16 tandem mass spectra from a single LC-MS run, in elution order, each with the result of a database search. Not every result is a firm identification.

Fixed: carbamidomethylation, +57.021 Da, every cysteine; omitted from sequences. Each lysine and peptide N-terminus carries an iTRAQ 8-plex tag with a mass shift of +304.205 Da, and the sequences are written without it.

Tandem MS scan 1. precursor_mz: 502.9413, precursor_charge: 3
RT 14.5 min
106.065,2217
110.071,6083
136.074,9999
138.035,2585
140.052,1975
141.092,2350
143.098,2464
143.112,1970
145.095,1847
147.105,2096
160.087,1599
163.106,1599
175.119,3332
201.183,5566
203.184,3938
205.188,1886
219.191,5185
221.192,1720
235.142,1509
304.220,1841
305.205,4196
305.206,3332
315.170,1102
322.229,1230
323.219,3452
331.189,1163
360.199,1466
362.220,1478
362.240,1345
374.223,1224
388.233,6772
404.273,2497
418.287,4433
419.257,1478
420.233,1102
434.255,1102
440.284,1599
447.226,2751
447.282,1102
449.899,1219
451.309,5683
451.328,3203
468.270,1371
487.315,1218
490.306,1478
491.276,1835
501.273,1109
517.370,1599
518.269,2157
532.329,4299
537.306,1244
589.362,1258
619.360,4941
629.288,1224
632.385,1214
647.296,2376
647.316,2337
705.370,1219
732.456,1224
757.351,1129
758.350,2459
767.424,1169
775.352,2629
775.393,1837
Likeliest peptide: LNSLQEASGGAR (90%)
Mass error: -5.6 ppm; Neutral mass: 1505.802 Da; Order taken from the database: L1-L4, G9-A11
What each peak is: 175.119 = y1, 360.199 = y4, 447.226 = y5, 518.269 = y6, 647.316 = y7, 732.456 = b4, 757.351 = y8-H2O, 758.350 = y8-NH3

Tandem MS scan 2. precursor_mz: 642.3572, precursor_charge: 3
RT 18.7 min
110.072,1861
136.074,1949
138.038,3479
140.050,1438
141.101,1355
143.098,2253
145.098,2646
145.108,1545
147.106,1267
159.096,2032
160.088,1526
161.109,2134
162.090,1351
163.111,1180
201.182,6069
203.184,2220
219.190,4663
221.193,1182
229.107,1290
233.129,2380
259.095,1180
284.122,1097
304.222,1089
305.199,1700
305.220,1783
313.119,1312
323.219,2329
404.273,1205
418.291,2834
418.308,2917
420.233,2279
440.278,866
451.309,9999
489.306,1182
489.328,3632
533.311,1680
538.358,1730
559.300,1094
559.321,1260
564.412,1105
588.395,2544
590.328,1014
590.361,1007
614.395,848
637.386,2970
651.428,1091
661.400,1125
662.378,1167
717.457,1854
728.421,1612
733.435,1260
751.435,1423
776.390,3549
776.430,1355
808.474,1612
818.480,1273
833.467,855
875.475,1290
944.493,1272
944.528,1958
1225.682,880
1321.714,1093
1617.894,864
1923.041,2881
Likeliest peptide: LAVETNNAGNWK (99%)
Mass error: -6.8 ppm; Neutral mass: 1924.050 Da; Order taken from the database: N6-A8
What each peak is: 418.291 = b1, 451.309 = y1, 489.328 = b2, 588.395 = b3, 637.386 = y2, 717.457 = b4, 751.435 = y3, 808.474 = y4, 818.480 = b5

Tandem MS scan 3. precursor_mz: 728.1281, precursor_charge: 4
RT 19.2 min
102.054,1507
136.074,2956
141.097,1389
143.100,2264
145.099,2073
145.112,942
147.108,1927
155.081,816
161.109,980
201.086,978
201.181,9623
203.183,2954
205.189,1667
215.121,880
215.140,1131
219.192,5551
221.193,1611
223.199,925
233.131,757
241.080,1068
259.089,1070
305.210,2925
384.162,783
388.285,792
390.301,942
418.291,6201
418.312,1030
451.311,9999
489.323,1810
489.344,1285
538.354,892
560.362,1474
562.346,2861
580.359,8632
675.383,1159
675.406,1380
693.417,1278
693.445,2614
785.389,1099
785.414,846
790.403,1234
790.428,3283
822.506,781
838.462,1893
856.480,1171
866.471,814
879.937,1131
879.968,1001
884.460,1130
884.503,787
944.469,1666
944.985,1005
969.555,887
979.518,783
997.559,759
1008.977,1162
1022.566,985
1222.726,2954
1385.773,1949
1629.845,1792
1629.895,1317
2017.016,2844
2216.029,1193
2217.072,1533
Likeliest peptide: LAADDKYEDEEEAELEK (99%)
Mass error: -4.3 ppm; Neutral mass: 2908.483 Da; Order taken from the database: E8-D9, A13-E14
What each peak is: 102.054 = imm E, 136.074 = imm Y, 201.086 = internal EA, 305.210 = cleaved tag, 390.301 = a1, 418.291 = b1, 451.311 = y1, 489.344 = b2, 560.362 = b3, 562.346 = y2-H2O, 580.359 = y2, 675.406 = b4, 693.445 = y3, 790.428 = b5, 879.968 = b10^2+, 944.469 = b11^2+, 1008.977 = b12^2+, 1022.566 = y6, 1222.726 = b6, 1385.773 = b7, 1629.845 = b9, 2017.016 = b12, 2217.072 = b14

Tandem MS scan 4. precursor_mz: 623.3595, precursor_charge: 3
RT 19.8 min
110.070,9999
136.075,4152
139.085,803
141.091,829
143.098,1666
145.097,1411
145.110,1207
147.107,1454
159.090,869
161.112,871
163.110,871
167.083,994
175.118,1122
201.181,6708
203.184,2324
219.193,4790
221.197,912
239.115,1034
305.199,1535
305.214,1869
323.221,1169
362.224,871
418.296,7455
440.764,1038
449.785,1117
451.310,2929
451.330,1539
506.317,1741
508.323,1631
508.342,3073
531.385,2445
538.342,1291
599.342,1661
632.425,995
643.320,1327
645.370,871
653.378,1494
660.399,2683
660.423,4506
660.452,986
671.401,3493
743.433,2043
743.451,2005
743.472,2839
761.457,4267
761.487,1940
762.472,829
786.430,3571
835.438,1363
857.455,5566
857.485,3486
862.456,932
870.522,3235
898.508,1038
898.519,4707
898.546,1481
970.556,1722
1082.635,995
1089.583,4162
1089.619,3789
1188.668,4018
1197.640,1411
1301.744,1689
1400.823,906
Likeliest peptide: LIETHIADYGK (99%)
Mass error: -5.2 ppm; Neutral mass: 1867.057 Da; Order taken from the database: none
What each peak is: 110.070 = imm H, 136.075 = imm Y, 239.115 = internal TH, 305.214 = cleaved tag, 418.296 = b1, 440.764 = b5-H2O^2+, 451.310 = y1, 506.317 = b6^2+, 508.342 = y2, 531.385 = b2, 599.342 = b8^2+, 632.425 = a3, 660.423 = b3, 671.401 = y3, 743.451 = b4-H2O, 761.457 = b4, 786.430 = y4, 857.455 = y5, 898.519 = b5, 970.556 = y6, 1082.635 = b7, 1089.583 = y7-H2O

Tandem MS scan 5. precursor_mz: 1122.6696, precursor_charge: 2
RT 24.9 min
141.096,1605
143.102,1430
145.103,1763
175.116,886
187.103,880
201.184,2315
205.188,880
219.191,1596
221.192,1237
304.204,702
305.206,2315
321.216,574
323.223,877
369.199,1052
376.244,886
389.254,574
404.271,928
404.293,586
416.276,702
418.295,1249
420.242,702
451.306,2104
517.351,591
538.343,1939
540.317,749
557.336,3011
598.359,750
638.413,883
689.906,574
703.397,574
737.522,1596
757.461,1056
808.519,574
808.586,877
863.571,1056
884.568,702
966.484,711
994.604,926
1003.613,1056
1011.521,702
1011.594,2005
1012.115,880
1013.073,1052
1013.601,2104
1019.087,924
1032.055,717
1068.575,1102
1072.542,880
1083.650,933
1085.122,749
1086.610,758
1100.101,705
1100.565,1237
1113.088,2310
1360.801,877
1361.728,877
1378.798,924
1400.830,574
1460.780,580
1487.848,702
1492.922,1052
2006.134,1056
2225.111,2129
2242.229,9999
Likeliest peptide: KFQQTFVTVPATLR (90%)
Mass error: -0.2 ppm; Neutral mass: 2243.325 Da; Order taken from the database: Q3-T5, F6-V7, T8-V9, P10-A11, T12-L13
What each peak is: 175.116 = y1, 389.254 = y3, 540.317 = y5-NH3, 557.336 = y5, 638.413 = y6-H2O, 737.522 = b1, 757.461 = y7, 884.568 = b2, 1003.613 = y9, 1086.610 = y10-H2O

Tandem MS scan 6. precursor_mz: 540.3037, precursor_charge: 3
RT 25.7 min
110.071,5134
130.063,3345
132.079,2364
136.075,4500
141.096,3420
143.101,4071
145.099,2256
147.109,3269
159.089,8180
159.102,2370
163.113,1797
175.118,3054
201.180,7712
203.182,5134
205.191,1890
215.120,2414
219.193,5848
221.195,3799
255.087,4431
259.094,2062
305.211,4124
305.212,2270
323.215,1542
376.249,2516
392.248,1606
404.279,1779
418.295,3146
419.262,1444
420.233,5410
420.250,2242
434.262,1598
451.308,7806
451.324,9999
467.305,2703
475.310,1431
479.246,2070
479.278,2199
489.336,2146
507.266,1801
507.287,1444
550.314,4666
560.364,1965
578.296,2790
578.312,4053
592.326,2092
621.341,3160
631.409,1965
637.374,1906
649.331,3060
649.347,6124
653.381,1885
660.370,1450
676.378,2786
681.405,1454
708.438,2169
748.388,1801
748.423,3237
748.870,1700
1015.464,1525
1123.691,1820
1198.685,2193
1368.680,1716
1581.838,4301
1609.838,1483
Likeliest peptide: ALAAVNDISGVER (90%)
Mass error: -6.2 ppm; Neutral mass: 1617.889 Da; Order taken from the database: V5-D7, I8-E12
What each peak is: 175.118 = y1, 305.212 = cleaved tag, 376.249 = b1, 489.336 = b2, 560.364 = b3, 631.409 = b4, 660.370 = y6, 1198.685 = b10-H2O

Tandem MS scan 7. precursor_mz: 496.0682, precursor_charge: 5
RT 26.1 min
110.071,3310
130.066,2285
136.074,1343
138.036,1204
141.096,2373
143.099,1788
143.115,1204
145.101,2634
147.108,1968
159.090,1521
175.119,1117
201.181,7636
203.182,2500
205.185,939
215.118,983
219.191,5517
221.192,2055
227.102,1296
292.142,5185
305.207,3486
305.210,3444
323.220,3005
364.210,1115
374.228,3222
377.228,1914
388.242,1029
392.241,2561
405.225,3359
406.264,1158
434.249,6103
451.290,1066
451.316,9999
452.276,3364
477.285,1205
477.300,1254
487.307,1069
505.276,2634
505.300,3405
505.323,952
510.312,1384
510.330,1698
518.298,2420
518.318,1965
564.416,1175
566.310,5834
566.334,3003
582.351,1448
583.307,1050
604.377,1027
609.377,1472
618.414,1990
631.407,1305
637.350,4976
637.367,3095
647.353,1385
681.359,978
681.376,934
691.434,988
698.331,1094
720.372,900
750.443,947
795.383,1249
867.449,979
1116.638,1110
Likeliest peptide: FNAVPGHILIDQGEDDK (90%)
Mass error: -7.0 ppm; Neutral mass: 2475.305 Da; Order taken from the database: V4-Q12, G13-E14
What each peak is: 110.071 = imm H, 451.316 = y1, 452.276 = b1, 505.276 = b7-H2O^2+, 566.334 = b2, 609.377 = a3, 637.367 = b3, 681.376 = y3, 867.449 = y5

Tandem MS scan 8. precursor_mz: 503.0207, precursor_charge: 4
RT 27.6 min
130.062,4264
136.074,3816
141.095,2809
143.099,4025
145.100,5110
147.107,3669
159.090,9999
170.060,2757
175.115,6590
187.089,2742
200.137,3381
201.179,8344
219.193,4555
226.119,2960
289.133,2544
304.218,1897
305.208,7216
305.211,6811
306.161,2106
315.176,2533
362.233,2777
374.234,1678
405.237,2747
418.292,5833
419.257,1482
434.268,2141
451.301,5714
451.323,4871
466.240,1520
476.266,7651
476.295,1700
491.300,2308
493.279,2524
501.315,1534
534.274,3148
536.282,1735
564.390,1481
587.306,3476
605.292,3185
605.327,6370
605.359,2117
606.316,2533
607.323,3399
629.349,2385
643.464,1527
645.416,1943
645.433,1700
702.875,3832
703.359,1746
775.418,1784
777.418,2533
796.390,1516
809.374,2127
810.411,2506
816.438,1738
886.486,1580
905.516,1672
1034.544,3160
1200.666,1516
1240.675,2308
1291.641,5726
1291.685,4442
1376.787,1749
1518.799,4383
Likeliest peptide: WNITRPQGFEAVMR (99%)
Mass error: -4.1 ppm; Neutral mass: 2008.054 Da; Order taken from the database: T4-Q7, A11-V12
What each peak is: 159.090 = imm W, 175.115 = y1, 289.133 = y2-NH3, 305.211 = cleaved tag, 306.161 = y2, 476.266 = y4, 491.300 = b1, 587.306 = y5-H2O, 605.292 = y5, 605.327 = b2, 629.349 = b8^2+, 702.875 = b9^2+, 1200.666 = b7, 1240.675 = b8-NH3, 1291.641 = y11, 1518.799 = y13

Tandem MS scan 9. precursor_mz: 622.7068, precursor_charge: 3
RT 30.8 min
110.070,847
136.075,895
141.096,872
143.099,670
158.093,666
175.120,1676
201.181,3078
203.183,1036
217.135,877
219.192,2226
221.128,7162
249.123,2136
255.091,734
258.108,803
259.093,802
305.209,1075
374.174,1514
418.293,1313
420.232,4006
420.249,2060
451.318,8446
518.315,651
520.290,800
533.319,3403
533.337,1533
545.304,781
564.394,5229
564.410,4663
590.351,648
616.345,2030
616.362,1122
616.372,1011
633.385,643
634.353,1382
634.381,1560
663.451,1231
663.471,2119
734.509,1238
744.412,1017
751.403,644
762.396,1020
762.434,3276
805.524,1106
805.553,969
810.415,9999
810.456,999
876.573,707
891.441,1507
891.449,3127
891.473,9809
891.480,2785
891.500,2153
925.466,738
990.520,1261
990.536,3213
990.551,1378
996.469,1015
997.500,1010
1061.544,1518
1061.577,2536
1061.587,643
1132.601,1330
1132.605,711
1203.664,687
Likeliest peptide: DITQEVAAAVIK (99%)
Mass error: -5.2 ppm; Neutral mass: 1865.099 Da; Order taken from the database: none
What each peak is: 420.232 = b1, 451.318 = y1, 533.319 = b2, 564.410 = y2, 616.362 = b3-H2O, 634.381 = b3, 663.471 = y3, 734.509 = y4, 744.412 = b4-H2O, 762.434 = b4, 805.553 = y5, 876.573 = y6, 891.473 = b5, 990.536 = b6, 1061.577 = b7, 1132.605 = b8, 1203.664 = b9

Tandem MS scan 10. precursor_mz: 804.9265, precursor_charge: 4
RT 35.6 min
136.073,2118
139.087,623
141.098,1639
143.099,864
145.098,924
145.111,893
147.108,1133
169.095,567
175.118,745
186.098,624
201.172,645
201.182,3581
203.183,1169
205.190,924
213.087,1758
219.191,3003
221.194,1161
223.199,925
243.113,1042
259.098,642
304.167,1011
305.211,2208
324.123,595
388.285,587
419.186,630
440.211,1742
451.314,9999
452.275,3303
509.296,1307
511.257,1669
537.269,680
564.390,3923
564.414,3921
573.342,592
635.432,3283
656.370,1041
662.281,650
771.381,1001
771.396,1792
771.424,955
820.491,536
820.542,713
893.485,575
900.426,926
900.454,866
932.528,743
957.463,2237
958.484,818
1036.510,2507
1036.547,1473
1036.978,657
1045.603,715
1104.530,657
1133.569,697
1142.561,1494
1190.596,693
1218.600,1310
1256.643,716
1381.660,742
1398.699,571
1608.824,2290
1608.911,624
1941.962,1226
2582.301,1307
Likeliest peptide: FGFDEGFNYKEEPDLNAALK (99%)
Mass error: -4.3 ppm; Neutral mass: 3215.677 Da; Order taken from the database: N8-Y9, K10-E12, P13-D14, L15-A17, A18-L19
What each peak is: 136.073 = imm Y, 305.211 = cleaved tag, 440.211 = internal PDLN, 451.314 = y1, 452.275 = b1, 509.296 = b2, 573.342 = y8^2+, 635.432 = y3, 656.370 = b3, 771.396 = b4, 900.454 = b5, 957.463 = b6, 1036.510 = b12^2+, 1104.530 = b7, 1133.569 = b14-H2O^2+, 1142.561 = b14^2+, 1190.596 = b15-NH3^2+, 1381.660 = b9, 2582.301 = b17

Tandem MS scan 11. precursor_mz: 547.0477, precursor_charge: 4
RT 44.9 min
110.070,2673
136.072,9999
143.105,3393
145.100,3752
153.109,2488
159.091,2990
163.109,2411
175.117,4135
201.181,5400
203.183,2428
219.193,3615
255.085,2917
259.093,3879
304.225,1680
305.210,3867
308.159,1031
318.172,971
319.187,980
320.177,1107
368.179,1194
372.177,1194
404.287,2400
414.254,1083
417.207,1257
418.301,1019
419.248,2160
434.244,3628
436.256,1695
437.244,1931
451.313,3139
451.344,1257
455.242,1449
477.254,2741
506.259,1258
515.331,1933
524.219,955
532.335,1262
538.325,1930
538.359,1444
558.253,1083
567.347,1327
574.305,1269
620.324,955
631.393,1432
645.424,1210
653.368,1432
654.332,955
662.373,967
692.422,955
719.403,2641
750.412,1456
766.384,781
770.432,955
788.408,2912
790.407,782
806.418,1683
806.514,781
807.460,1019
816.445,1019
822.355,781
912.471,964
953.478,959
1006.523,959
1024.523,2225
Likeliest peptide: ELDGSFAFVVYDSK (90%)
Mass error: +2.4 ppm; Neutral mass: 2184.162 Da; Order taken from the database: E1-D3, G4-S5, F8-V10
What each peak is: 305.210 = cleaved tag, 451.313 = y1, 538.359 = y2, 653.368 = y3, 662.373 = b3, 788.408 = b5-H2O, 806.418 = b5, 816.445 = y4, 953.478 = b6, 1006.523 = b7-H2O, 1024.523 = b7

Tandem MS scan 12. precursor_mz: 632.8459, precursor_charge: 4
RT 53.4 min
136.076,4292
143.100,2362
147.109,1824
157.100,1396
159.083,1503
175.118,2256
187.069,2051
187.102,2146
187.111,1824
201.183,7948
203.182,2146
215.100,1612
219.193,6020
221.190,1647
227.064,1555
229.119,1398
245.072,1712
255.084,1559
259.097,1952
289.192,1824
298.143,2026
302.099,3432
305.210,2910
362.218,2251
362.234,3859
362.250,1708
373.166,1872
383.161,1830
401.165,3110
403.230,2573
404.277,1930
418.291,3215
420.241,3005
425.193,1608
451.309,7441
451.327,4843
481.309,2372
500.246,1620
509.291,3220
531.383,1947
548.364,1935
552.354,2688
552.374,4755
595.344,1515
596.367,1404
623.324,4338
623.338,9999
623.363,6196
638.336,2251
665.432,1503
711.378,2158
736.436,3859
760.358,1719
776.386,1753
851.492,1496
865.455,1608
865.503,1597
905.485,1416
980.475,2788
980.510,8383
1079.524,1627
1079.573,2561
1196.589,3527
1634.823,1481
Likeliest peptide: GFNIEDVVGEDVVGELTK (90%)
Mass error: -3.4 ppm; Neutral mass: 2527.354 Da; Order taken from the database: F2-N3, V8-L16
What each peak is: 302.099 = internal GED, 362.234 = b1, 451.327 = y1, 481.309 = a2, 552.374 = y2, 595.344 = a3, 623.338 = b3, 736.436 = b4, 865.455 = b5, 980.510 = b6, 1079.573 = b7

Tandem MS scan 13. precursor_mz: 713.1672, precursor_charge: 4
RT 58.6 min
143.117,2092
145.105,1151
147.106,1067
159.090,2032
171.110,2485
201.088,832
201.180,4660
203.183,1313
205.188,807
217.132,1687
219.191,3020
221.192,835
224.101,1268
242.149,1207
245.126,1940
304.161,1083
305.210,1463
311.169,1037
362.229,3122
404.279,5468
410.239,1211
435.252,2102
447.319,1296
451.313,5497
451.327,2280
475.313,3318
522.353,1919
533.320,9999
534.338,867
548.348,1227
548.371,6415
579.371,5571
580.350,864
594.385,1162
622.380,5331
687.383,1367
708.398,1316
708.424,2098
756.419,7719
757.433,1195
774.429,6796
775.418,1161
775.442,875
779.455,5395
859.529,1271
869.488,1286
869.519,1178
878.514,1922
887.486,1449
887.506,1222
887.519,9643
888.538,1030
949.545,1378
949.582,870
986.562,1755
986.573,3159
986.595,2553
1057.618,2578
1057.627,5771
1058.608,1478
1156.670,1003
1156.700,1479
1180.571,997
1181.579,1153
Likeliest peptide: VEPGSIVAVFGLGTVGLAVAEGAK (99%)
Mass error: -4.4 ppm; Neutral mass: 2848.640 Da; Order taken from the database: P3-S5, F10-L17
What each peak is: 143.117 = internal VA-CO, 171.110 = internal VA, 242.149 = internal GLA, 304.161 = internal VFG, 305.210 = cleaved tag, 404.279 = b1, 451.313 = y1, 522.353 = y2, 533.320 = b2, 579.371 = y3, 708.424 = y4, 756.419 = b5-H2O, 774.429 = b5, 779.455 = y5, 869.488 = b6-H2O, 878.514 = y6, 887.519 = b6, 949.545 = y7, 986.573 = b7, 1057.618 = b8, 1156.700 = b9

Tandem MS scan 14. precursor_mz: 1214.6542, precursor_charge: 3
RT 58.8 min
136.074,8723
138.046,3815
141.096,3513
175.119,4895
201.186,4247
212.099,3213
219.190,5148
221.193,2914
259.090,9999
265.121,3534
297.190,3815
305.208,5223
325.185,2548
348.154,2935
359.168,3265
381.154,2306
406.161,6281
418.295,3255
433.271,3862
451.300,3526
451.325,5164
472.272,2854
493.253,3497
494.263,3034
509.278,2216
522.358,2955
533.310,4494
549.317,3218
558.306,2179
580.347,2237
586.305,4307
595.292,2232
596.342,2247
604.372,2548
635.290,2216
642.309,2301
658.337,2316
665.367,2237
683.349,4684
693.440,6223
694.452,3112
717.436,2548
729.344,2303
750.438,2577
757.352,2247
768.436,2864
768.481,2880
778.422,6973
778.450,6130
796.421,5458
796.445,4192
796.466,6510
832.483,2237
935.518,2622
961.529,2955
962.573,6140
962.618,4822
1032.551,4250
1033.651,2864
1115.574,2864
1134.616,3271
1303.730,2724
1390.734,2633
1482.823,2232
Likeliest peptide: QYSLPPNEVGYPGGIFNPLNFAPTLEAK (60%); else something else (40%)
Neutral mass: 3640.941 Da
What each peak is: 136.074 = imm Y, 433.271 = b1, 451.325 = y1, 522.358 = y2, 596.342 = b2, 665.367 = b3-H2O, 778.450 = b4-H2O, 796.445 = b4, 962.573 = y6

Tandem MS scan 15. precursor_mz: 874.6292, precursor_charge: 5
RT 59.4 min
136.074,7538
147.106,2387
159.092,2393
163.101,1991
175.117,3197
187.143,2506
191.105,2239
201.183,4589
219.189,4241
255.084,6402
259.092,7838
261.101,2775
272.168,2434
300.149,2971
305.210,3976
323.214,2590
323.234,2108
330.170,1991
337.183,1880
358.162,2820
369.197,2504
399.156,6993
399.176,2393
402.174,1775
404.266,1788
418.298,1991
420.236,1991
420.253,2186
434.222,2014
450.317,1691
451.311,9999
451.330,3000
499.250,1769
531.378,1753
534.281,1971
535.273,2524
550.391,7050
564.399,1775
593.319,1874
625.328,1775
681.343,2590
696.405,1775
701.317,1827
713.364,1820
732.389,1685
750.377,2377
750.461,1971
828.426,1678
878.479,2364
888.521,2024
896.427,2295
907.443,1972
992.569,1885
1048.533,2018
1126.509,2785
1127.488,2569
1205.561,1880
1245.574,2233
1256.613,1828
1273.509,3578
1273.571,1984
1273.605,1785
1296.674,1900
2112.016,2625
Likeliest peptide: DNFSQDDFLGEATITLDAVFDEGSHPETSYNVVK (90%)
Mass error: -1.7 ppm; Neutral mass: 4368.110 Da; Order taken from the database: S4-Q5, L9-I14, T15-A18, V19-V32
What each peak is: 136.074 = imm Y, 305.210 = cleaved tag, 420.236 = b1, 451.311 = y1, 534.281 = b2, 550.391 = y2, 681.343 = b3, 750.377 = b4-H2O, 896.427 = b5, 1126.509 = b7, 1256.613 = y20^2+, 1273.571 = b8, 2112.016 = y16

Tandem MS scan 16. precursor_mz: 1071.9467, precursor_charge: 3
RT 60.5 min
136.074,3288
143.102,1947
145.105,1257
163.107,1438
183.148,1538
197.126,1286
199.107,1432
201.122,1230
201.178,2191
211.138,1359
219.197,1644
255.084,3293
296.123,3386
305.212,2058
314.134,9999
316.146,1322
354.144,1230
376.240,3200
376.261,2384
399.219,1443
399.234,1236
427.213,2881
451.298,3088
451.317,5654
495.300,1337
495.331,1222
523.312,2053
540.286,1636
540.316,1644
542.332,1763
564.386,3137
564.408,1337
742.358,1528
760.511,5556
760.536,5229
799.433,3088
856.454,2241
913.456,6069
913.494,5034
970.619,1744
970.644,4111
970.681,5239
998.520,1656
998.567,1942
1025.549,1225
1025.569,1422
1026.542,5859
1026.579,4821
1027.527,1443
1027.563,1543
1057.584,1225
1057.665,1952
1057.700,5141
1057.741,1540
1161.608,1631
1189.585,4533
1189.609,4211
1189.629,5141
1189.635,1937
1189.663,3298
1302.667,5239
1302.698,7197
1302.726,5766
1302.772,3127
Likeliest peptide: AFFEGGIYLPTDIISDISPLPVLK (99%)
Mass error: -0.5 ppm; Neutral mass: 3212.818 Da; Order taken from the database: A1-F2, F3-E4, P10-I17, P19-L20, P21-V22
What each peak is: 136.074 = imm Y, 296.123 = internal PTD-H2O, 305.212 = cleaved tag, 314.134 = internal PTD, 451.317 = y1, 495.331 = a2, 523.312 = b2, 564.408 = y2, 760.536 = y4, 799.433 = b4, 856.454 = b5, 913.456 = b6, 970.644 = y6, 998.567 = a7, 1026.542 = b7, 1057.700 = y7, 1189.629 = b8, 1302.698 = b9

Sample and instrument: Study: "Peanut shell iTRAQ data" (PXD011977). The sample was obtained from Arachis hypogaea. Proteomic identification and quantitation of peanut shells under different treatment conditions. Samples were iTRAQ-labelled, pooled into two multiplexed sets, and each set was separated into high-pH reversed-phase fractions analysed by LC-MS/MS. Sample conditions: run type: fraction series; material: shell; extract: high-pH reversed-phase peptide fraction; itraq channels: mixed treatment conditions. Digestion: trypsin. Measured on TripleTOF 5600.